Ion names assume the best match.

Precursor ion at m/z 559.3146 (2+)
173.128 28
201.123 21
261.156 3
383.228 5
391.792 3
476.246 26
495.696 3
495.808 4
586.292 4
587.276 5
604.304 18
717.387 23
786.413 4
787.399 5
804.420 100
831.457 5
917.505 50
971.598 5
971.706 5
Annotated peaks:
m/z 173.128: a2
m/z 201.123: b2
m/z 261.156: y2
m/z 383.228: b4-H2O
m/z 476.246: y4
m/z 586.292: y5-H2O
m/z 587.276: y5-NH3
m/z 604.304: y5
m/z 717.387: y6
m/z 786.413: y7-H2O
m/z 787.399: y7-NH3
m/z 804.420: y7
m/z 917.505: y8
Assignment: SLISLQSQNK
Probability: 0.99
Modifications: none | Calculated monoisotopic mass: 1116.6139 Da | Matched intensity: 92% | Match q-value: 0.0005 | Organism: Spironucleus salmonicida | Measured neutral mass: 1116.615 Da

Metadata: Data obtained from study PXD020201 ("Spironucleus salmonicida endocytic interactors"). This one is from Spironucleus salmonicida. Recorded for this sample: extract: native anti-HA co-immunoprecipitation eluate. The proteins had been digested by trypsin. Tandem mass spectra were obtained on Orbitrap Fusion Lumos.